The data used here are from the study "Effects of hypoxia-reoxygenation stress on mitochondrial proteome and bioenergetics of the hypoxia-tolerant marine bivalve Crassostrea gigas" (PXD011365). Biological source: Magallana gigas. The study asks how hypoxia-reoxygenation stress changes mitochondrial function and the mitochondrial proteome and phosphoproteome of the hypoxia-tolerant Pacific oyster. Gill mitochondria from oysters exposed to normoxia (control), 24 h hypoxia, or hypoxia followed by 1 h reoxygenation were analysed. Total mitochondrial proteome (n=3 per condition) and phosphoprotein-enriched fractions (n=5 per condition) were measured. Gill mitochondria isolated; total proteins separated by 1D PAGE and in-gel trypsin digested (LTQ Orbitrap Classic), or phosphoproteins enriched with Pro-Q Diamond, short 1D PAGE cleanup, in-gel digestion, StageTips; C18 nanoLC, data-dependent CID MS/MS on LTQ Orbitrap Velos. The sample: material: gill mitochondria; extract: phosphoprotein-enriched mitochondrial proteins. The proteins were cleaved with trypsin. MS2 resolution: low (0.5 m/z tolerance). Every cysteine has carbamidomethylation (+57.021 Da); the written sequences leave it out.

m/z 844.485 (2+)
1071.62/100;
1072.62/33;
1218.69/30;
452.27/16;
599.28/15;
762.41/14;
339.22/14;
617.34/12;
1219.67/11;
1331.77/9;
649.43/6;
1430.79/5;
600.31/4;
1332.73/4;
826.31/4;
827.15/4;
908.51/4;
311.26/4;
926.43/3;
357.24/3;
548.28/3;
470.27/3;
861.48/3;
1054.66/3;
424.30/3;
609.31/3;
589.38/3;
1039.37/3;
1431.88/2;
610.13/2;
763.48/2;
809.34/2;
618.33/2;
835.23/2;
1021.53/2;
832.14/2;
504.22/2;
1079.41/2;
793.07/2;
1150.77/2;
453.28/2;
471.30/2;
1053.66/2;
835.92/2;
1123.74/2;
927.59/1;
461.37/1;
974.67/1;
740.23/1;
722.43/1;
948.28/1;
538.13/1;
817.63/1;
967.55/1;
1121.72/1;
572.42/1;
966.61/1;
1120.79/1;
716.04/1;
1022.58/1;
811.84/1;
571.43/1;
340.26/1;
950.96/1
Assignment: EQVLFPLVLTSSLNK [0.99]
PTMs: none
Elemental formula: C78H130N18O23
Share of listed intensity explained: 81%
Cleavages seen: 8 of 14
Measured neutral mass: 1686.955 Da
Residues whose order the peaks leave open: E1-Q2, P6-L7, S11-K15
Peak identities: 339.22 [b3-H2O], 452.27 [b4-H2O], 470.27 [b4], 548.28 [y5], 589.38 [a5], 599.28 [b5-H2O], 617.34 [b5], 618.33 [b5 13C], 649.43 [y6], 762.41 [y7], 763.48 [y7 13C], 809.34 [b7-H2O], 861.48 [y8], 908.51 [b8-H2O], 926.43 [b8], 927.59 [b8 13C], 1021.53 [b9-H2O], 1054.66 [y10-NH3], 1071.62 [y10], 1072.62 [y10 13C], 1218.69 [y11], 1219.67 [y11 13C], 1331.77 [y12], 1332.73 [y12 13C], 1430.79 [y13], 1431.88 [y13 13C]